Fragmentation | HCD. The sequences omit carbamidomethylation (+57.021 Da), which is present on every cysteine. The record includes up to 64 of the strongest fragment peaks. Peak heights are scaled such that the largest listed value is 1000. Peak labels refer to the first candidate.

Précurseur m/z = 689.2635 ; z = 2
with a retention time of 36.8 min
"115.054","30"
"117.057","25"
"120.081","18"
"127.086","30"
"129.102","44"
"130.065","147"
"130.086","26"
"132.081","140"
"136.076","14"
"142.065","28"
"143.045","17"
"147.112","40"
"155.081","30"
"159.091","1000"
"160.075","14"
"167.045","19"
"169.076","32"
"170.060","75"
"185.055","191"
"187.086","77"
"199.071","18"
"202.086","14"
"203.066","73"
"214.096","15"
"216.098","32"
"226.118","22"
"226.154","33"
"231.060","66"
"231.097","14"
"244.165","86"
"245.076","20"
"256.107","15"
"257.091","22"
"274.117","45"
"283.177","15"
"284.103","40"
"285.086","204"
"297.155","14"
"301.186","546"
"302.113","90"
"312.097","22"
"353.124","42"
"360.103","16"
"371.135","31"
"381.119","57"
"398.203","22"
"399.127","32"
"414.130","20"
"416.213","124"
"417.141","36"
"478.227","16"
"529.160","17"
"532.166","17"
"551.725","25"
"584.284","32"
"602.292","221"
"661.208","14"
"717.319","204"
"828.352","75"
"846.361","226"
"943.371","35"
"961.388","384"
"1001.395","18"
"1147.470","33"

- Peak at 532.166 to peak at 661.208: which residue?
  A difference of 129.042 is observed; it matches glutamate (E), residue mass 129.043.

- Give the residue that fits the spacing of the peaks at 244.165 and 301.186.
  Between the peaks lies a gap of 57.021, matching glycine (G), for which the residue mass is 57.021.

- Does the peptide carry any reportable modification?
  None.

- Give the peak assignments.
  imm W = 159.09 | y(3) = 301.19 | y(8) = 961.39 | y(7) = 846.36 | y(5) = 602.29 | y(6) = 717.32 | y(4) = 416.21 | int(DW) = 302.11 | y(2) = 244.17 | y(7)-H2O = 828.35 | a(2) = 203.07 | b(2) = 231.06 | int(DW-CO) = 274.12 | y(1)-H2O = 129.10 | y(1) = 147.11 | b(3) = 417.14 | y(8)-H2O = 943.37 | y(9) = 1147.47 | y(2)-H2O = 226.15 | y(5)-H2O = 584.28 | b(3)-H2O = 399.13 | int(GP) = 155.08 | int(GP-CO) = 127.09 | y(1)-NH3 = 130.09 | y(4)-H2O = 398.20 | int(DE) = 245.08 | b(4) = 532.17 | int(DED) = 360.10 | y(3)-H2O = 283.18 | b(5) = 661.21

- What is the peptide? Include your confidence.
    DDWDEDWDGPK | very strong

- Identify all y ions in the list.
  y1, y2, y3, y4, y5, y6, y7, y8 and y9.

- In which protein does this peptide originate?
  Sorting nexin-9 (SNX9, Q9Y5X1), residues 163 to 173.